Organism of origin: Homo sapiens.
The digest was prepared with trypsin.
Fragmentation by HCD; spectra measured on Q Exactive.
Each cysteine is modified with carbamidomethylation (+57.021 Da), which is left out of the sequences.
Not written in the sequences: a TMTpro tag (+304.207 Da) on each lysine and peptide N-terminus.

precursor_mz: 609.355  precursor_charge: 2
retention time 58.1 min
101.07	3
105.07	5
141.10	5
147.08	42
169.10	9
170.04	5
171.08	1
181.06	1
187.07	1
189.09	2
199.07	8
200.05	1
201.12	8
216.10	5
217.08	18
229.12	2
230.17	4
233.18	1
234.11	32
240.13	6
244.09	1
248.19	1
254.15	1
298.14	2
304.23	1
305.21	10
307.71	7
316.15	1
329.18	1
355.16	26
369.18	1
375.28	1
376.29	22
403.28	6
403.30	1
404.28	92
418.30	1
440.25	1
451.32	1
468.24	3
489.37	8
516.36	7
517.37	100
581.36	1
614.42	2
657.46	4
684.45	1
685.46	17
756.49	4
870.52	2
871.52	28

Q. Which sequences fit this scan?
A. VIPAADLSQ (0.99)

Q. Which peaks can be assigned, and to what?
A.
| m/z | ion |
|---|---|
| 101.07 | immonium Q |
| 141.10 | int(PA-CO) |
| 147.08 | y1 |
| 169.10 | int(PA) |
| 187.07 | int(AD) |
| 201.12 | int(LS) |
| 216.10 | y2-H2O |
| 217.08 | y2-NH3 |
| 229.12 | int(DL) |
| 234.11 | y2 |
| 240.13 | int(PAA) |
| 298.14 | int(DLS-H2O) |
| 305.21 | tag ion |
| 316.15 | int(DLS) |
| 329.18 | y3-H2O |
| 355.16 | int(PAAD) |
| 376.29 | a1 |
| 404.28 | b1 |
| 468.24 | int(PAADL) |
| 489.37 | a2 |
| 517.37 | b2 |
| 614.42 | b3 |
| 657.46 | a4 |
| 685.46 | b4 |
| 756.49 | b5 |
| 871.52 | b6 |

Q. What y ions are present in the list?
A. y1 and y2.